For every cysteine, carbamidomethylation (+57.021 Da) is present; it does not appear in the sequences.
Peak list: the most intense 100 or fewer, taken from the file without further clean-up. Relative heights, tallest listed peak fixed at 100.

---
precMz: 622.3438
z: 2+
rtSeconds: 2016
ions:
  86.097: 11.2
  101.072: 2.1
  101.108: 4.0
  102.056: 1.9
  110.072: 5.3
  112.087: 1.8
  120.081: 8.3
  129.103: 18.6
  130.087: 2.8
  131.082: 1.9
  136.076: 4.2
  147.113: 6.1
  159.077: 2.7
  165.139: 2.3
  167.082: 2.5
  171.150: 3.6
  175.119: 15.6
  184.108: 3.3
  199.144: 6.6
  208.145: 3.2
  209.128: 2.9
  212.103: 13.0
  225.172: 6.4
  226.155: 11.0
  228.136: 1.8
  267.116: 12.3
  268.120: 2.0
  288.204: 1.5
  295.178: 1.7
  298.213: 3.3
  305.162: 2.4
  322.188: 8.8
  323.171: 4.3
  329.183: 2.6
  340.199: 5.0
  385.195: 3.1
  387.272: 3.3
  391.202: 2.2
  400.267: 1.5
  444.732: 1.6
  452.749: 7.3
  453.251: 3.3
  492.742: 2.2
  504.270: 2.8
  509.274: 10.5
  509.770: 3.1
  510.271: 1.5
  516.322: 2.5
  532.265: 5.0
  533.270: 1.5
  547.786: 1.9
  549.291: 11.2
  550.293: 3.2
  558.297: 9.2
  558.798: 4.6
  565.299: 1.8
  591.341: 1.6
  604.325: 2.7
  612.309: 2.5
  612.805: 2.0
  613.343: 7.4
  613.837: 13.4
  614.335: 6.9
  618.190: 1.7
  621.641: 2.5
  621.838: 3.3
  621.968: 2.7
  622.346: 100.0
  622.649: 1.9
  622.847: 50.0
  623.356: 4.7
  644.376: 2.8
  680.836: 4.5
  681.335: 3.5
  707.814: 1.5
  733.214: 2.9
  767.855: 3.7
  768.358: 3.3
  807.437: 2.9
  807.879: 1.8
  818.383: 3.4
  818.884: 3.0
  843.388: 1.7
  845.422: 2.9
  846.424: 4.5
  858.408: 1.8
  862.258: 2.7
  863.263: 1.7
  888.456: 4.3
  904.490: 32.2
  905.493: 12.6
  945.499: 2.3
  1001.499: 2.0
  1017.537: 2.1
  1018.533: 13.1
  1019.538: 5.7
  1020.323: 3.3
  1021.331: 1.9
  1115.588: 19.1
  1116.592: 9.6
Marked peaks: 86.097: imm(L/I), 101.072: imm(Q), 101.108: a1, 102.056: imm(E), 112.087: imm(R-NH3), 136.076: imm(Y), 175.119: y1, 184.108: internal-PN-CO, 208.145: b2-H2O, 209.128: b2-NH3, 212.103: internal-PN, 226.155: b2, 288.204: y2, 322.188: b3-H2O, 323.171: b3-NH3, 340.199: b3, 387.272: y3, 452.749: y7++, 453.251: y7++ 13C, 549.291: y9-H2O++, 558.297: y9++, 558.798: y9++ 13C, 613.343: precursor-H2O++, 613.837: precursor-NH3++, 614.335: precursor-NH3++ 13C, 622.346: precursor++, 622.847: precursor++ 13C, 644.376: y5, 807.437: y6, 904.490: y7, 905.493: y7 13C, 1001.499: y8-NH3, 1018.533: y8, 1019.538: y8 13C, 1115.588: y9, 1116.592: y9 13C
Top candidate: KPNPYQEVLR
How sure: 99%
Close rivals: none close
PTMs: none; Elemental formula: C56H90N16O16; Calculated mass: 1242.6721 Da; Precursor error: +0.8 ppm; Intensity explained: 65%; From protein: U-box domain-containing protein (Esi_0002_0265, D7FQB4); Position in protein: 127-136; Organism: Ectocarpus siliculosus; Measured neutral mass: 1242.673 Da; Residues the ladder does not order: Q6-E7

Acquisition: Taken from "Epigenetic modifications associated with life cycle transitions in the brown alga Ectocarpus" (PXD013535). Origin (species): Ectocarpus siliculosus. Sample conditions: strain: Ec32; material: histones from isolated nuclei; extract: acid-extracted histones, SDS-PAGE gel band, protease digest. The peptides result from digestion with trypsin. Acquisition: HCD on Q Exactive HF-X.